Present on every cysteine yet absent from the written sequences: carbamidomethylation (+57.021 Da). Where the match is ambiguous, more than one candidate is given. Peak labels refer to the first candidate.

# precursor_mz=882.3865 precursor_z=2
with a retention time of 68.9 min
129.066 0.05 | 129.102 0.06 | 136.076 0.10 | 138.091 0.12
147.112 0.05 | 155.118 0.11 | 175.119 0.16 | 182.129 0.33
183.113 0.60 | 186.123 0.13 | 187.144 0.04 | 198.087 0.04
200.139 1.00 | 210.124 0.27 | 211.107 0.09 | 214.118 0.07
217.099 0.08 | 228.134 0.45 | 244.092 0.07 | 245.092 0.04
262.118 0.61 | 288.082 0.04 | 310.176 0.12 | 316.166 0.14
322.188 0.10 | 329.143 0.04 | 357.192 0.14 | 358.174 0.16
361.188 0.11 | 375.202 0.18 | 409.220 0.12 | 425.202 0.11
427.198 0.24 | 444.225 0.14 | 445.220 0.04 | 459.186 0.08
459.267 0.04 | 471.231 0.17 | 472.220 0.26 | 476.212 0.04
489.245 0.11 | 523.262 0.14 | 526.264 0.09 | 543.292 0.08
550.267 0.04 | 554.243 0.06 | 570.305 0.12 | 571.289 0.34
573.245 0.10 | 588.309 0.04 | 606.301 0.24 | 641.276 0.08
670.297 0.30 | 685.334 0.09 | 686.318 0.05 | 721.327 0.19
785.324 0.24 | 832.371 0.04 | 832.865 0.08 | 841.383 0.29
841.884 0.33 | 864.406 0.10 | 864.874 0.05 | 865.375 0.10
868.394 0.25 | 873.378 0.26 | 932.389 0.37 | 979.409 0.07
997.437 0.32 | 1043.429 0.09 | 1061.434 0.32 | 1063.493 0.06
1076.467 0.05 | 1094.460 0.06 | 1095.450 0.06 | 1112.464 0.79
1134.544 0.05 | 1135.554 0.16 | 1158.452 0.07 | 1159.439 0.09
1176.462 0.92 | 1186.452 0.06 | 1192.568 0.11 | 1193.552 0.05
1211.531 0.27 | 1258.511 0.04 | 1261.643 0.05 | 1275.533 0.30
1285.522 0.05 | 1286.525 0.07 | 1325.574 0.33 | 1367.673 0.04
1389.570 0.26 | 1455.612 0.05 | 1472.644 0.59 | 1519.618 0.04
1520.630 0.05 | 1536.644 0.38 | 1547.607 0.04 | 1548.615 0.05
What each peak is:
| m/z | ion |
|---|---|
| 200.139 | a2 |
| 1176.462 | y9 |
| 1112.464 | y9-CH4SO |
| 262.118 | int FN |
| 1472.644 | y12-CH4SO |
| 228.134 | b2 |
| 1536.644 | y12 |
| 932.389 | y7 |
| 571.289 | b5-NH3 |
| 1325.574 | y11-CH4SO |
| 997.437 | y8-CH4SO |
| 1061.434 | y8 |
| 670.297 | y5 |
| 1275.533 | y10 |
| 1211.531 | y10-CH4SO |
| 210.124 | b2-H2O |
| 1389.570 | y11 |
| 873.378 | parent-H2O 2+ |
| 472.220 | b4-NH3 |
| 868.394 | y7-CH4SO |
| 606.301 | y5-CH4SO |
| 785.324 | y6 |
| 721.327 | y6-CH4SO |
| 375.202 | b3 |
| 471.231 | b4-H2O |
| 358.174 | b3-NH3 |
| 175.119 | y1 |
| 357.192 | b3-H2O |
| 523.262 | y4 |
| 186.123 | int NV-CO |
| 409.220 | y3 |
| 570.305 | b5-H2O |
| 361.188 | int VFN |
| 489.245 | b4 |
| 322.188 | y2 |
| 211.107 | b2-NH3 |
| 685.334 | b6-H2O |
| 1159.439 | y9-NH3 |
| 1043.429 | y8-H2O |
| 1158.452 | y9-H2O |
| 214.118 | int NV |
| 1076.467 | b9-H2O |
| 686.318 | b6-NH3 |
| 1520.630 | y12-NH3 isotope |
| 329.143 | int NVD |
| 1258.511 | y10-NH3 |
| 588.309 | b5 |
| 1519.618 | y12-NH3 |
| 476.212 | int FNVD |
Hits: {"QVFNVDEFDM[Oxidation]NSFR": "99%"}
Modifications: oxidation on M10
Mass error: -2.1 ppm
Neutral mass: 1762.758 Da

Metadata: The analysed material came from Segatella baroniae B14. Recorded for this sample: strain: B14; material: cells; medium: M2-B. For digestion, trypsin was used. Acquisition: HCD on Q Exactive HF.